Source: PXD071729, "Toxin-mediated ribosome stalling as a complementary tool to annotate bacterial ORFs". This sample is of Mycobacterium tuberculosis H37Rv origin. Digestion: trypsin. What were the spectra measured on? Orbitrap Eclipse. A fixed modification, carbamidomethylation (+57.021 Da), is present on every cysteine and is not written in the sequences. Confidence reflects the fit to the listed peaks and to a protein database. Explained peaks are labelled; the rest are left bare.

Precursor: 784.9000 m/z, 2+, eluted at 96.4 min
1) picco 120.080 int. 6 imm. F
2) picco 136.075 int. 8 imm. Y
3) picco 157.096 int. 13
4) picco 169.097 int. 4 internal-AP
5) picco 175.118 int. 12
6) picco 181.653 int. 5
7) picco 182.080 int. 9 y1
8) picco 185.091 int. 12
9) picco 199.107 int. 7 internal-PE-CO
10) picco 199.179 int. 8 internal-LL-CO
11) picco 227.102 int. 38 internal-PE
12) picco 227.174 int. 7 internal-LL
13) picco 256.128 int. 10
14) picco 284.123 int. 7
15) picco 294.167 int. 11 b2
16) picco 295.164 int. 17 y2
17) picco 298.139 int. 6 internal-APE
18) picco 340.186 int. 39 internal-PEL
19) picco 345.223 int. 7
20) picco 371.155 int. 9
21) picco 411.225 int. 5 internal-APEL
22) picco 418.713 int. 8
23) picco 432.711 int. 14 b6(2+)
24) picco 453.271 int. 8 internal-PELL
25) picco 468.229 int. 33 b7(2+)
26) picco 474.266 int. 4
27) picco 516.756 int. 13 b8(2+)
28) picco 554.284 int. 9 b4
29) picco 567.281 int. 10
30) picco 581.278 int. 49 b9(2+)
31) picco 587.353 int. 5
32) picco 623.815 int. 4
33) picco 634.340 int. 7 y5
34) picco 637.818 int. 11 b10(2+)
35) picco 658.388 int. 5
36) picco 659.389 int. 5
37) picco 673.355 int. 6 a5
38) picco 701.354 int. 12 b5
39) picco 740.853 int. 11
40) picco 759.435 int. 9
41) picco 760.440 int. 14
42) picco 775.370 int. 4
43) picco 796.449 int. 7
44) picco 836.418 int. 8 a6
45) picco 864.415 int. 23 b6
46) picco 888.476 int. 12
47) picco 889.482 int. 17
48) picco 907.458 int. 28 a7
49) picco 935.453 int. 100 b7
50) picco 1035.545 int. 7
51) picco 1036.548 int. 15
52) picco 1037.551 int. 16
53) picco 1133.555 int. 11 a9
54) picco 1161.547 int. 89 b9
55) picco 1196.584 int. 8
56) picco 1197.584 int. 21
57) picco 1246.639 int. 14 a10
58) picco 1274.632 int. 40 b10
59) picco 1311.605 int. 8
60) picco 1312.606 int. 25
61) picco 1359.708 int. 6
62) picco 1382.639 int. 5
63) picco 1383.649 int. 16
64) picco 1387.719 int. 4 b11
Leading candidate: RHPYFYAPELLY (0.99)
Modified residues: none; Chemical formula: C78H105N17O18; Monoisotopic mass: 1567.7823 Da; Error: +2.0 ppm; Bonds covered: 9 of 11; Neutral mass: 1567.785 Da; Cleavage: one end was not made by the enzyme